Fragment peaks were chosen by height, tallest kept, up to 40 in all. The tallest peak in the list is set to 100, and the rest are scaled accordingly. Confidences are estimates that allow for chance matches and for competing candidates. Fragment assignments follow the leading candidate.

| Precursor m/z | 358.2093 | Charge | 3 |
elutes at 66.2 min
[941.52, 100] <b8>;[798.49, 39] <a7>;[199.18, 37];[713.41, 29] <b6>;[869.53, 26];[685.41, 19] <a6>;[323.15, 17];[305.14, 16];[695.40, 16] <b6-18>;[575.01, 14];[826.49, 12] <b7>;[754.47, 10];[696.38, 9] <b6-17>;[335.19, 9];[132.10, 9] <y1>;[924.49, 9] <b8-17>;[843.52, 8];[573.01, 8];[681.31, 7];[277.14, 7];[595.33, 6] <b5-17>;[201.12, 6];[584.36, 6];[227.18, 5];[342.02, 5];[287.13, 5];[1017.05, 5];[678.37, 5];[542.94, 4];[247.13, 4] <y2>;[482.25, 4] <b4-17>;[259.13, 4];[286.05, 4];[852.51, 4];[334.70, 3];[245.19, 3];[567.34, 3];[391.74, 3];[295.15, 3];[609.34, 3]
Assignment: RERGITIDI
Posterior probability: 65%
Competing matches: RERGITLDL (25%)
I/L variants: identical fragment masses.
Observed mass: 1071.606 Da

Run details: The sample material stems from Homo sapiens. Recorded for this sample: material: primary tumor tissue (large intestine); clinical group: mucinous adenocarcinoma; extract: HLA class I peptides (W6/32 immunoprecipitation). The spectra come from peptides that were not subjected to protease digestion. Instrument for these spectra: Orbitrap Ascend.